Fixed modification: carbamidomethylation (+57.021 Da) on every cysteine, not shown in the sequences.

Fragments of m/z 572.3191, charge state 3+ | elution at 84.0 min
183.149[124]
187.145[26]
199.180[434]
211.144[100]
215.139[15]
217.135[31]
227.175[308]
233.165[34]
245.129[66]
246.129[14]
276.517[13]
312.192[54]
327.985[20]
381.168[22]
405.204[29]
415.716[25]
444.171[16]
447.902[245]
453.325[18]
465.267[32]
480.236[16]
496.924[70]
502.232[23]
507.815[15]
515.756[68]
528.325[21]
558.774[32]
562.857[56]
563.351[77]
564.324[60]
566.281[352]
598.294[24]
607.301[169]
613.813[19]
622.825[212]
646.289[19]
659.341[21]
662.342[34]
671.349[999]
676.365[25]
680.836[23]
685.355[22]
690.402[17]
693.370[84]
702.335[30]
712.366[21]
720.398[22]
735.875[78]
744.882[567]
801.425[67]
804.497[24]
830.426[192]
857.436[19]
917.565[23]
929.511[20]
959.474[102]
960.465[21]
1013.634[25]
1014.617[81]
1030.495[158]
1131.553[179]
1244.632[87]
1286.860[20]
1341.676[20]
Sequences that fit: {"LLFPLTAQ[+0.9840]HENFRK": "confident"}
Modifications: deamidation on Q8 | Calculated mass: 1713.9202 Da | Mass error: +8.9 ppm | Bonds covered: 10 of 13 | Taxon: Homo sapiens | Order not shown by the fragments: N11-K14
Ions assigned: y4 (564.324) | y5 (693.370) | y6 (830.426) | y6^2+ (415.716) | y7 (959.474) | y7^2+ (480.236) | y8^2+ (515.756) | y9 (1131.553) | y9^2+ (566.281) | y10 (1244.632) | y10^2+ (622.825) | y11^2+ (671.349) | y11^3+ (447.902) | y12^2+ (744.882) | y12^3+ (496.924) | y13^2+ (801.425) | b2 (227.175) | y10-H2O^2+ (613.813) | y11-H2O^2+ (662.342) | y12-H2O^2+ (735.875) | a2 (199.180) | int. PL-CO (183.149) | int. LT-CO (187.145) | int. PL (211.144) | int. LT (215.139) | int. FP-CO (217.135) | int. FP (245.129) | int. PLT (312.192)

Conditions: The sample was sourced from Homo sapiens. Sample conditions: run type: fraction series; material: cell lysate tryptic digest; method: 2D SCX-RP UHPLC-MS/MS, long gradients; fraction: SCX 500 mM salt step. Fragmentation used: HCD.